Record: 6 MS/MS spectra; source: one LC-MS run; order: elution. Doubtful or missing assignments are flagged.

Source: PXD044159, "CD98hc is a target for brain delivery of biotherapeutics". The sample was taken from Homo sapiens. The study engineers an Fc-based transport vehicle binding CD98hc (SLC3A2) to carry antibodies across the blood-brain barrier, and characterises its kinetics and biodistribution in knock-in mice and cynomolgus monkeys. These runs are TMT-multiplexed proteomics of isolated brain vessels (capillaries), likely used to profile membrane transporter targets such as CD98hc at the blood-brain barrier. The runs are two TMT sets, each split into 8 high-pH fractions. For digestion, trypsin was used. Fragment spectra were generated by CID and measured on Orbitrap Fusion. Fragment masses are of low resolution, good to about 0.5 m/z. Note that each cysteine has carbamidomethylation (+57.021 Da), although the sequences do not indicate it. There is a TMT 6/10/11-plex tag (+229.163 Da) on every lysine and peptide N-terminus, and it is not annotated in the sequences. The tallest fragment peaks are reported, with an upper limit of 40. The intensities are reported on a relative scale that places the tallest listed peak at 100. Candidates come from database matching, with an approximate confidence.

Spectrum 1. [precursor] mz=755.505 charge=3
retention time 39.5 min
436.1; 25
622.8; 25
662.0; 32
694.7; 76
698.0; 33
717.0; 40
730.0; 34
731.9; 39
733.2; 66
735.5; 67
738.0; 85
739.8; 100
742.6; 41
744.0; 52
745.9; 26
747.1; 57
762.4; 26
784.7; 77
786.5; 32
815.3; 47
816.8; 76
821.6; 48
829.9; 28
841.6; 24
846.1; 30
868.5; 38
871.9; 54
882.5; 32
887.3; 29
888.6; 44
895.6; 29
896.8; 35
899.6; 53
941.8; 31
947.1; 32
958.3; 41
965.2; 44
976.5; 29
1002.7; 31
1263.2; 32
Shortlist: no peptide assigned

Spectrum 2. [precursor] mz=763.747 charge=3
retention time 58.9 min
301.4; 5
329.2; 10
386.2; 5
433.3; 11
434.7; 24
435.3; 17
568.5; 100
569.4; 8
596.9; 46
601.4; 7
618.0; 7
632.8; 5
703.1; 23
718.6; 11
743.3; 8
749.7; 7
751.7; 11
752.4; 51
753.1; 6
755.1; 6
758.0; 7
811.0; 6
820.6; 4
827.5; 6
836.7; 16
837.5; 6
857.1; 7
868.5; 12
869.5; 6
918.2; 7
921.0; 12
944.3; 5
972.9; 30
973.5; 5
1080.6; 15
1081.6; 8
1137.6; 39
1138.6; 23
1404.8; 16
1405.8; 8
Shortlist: no reliable match

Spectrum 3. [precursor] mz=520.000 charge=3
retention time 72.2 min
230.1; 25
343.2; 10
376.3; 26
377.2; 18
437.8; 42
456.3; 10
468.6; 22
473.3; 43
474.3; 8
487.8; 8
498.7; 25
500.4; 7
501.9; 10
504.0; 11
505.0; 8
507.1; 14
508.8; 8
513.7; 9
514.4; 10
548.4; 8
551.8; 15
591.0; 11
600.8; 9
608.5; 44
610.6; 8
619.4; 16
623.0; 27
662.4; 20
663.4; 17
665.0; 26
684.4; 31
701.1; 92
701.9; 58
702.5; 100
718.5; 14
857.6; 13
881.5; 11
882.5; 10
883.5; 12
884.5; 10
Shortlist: {"LIYVRPNPK": "95%"}
Elemental formula: C68[13C]8H126N16[15N]2O16 | Share of listed intensity explained: 31% | Bond coverage: 7 of 8 | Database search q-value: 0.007 | Residues whose order the peaks leave open: P6-N7
Peak identities: y8²⁺ (608.5); y2 (473.3); b5²⁺ (437.8); y4 (684.4); y1 (376.3); b3 (619.4); y7²⁺ (551.8); b4 (718.5); b5-NH3 (857.6); b1 (343.2); b2 (456.3); y2 13C (474.3)

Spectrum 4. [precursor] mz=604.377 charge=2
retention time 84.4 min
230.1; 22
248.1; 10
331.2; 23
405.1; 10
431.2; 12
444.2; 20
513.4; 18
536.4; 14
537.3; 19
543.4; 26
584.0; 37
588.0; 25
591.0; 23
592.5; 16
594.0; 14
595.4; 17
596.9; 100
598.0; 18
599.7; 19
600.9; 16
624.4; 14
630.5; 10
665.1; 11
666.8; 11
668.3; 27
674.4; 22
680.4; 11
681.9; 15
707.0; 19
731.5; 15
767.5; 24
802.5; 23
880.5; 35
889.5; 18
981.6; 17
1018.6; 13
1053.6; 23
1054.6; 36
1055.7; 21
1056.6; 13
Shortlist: not identified

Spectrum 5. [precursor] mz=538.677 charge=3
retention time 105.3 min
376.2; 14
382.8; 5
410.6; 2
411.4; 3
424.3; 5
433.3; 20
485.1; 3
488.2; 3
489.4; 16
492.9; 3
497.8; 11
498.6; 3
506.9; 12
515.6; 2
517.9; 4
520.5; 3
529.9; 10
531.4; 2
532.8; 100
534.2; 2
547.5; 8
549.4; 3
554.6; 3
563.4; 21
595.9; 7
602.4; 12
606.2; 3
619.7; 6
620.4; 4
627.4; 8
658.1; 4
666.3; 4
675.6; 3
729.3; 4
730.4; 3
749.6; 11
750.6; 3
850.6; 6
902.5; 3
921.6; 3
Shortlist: {"AIAAAHTFLLK": "95%"}
Elemental formula: C71[13C]8H130N16[15N]2O17 | Share of listed intensity explained: 73% | Bond coverage: 7 of 10 | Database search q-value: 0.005 | Residues whose order the peaks leave open: A1-A4
Peak identities: parent-H2O³⁺ (532.8); b9²⁺ (563.4); b7²⁺ (433.3); y2 (489.4); y1 (376.2); y3 (602.4); b8²⁺ (506.9); y4 (749.6); b8-H2O²⁺ (497.8); y7²⁺ (529.9); b5 (627.4); y5 (850.6); b6²⁺ (382.8); y4 13C (750.6)

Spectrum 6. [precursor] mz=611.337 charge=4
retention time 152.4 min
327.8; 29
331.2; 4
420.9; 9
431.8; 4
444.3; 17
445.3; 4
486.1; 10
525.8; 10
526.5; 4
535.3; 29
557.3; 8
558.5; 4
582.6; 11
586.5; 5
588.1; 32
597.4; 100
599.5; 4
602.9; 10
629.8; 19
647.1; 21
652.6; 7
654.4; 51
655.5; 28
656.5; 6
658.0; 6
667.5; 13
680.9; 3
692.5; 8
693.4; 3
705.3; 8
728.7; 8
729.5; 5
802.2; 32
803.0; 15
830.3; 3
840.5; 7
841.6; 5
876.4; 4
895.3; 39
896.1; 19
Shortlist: {"EEGFPIRPHYFWPLLVGR": "95%"}
Elemental formula: C116[13C]4H173N28[15N]O26 | Share of listed intensity explained: 67% | Bond coverage: 7 of 17 | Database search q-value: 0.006 | Residues whose order the peaks leave open: E1-F4, P5-H9, L15-R18
Peak identities: b12³⁺ (597.4); y6 (654.4); b12²⁺ (895.3); b11²⁺ (802.2); b11³⁺ (535.3); y6²⁺ (327.8); y6 13C (655.5); b9²⁺ (647.1); y4 (444.3); b10³⁺ (486.1); y7²⁺ (420.9); y5 (557.3); b10²⁺ (728.7); b4 (692.5); y7 (840.5); y4 13C (445.3); y5 13C (558.5); b4 13C (693.4)